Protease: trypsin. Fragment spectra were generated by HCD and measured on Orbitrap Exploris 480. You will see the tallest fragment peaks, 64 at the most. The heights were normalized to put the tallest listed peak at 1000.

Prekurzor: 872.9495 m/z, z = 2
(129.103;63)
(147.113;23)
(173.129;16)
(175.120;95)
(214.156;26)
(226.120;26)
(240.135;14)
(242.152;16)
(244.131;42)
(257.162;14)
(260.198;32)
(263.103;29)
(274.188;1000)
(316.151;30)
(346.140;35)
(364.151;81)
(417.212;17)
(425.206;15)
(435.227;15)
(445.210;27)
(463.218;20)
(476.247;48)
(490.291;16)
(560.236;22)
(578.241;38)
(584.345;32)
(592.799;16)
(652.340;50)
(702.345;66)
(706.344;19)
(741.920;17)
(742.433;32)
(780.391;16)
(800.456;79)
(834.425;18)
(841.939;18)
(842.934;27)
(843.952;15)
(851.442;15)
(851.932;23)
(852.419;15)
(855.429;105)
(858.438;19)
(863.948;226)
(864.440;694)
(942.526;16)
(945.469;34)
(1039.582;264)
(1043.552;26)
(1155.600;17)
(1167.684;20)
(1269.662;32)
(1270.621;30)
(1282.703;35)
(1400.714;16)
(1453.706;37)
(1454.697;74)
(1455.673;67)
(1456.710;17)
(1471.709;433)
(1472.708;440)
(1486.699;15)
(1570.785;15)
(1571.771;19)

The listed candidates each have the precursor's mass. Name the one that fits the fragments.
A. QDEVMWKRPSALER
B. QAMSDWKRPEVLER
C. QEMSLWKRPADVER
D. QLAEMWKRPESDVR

The answer is D.

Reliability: 99%
Fragment ions: y1 175.12 | a2 214.16 | b2 242.15 | y2-NH3 257.16 | y2 274.19 | b4-NH3 425.21 | b7-H2O²⁺ 435.23 | y4 476.25 | y10²⁺ 652.34 | y6 702.35 | y7 858.44 | precursor-H2O²⁺ 863.95 | precursor-NH3²⁺ 864.44 | b8 1043.55 | y9-NH3 1155.60 | b10 1269.66 | b12-H2O 1453.71 | b12-NH3 1454.70 | b12 1471.71 | b12 13C 1472.71 | b13 1570.79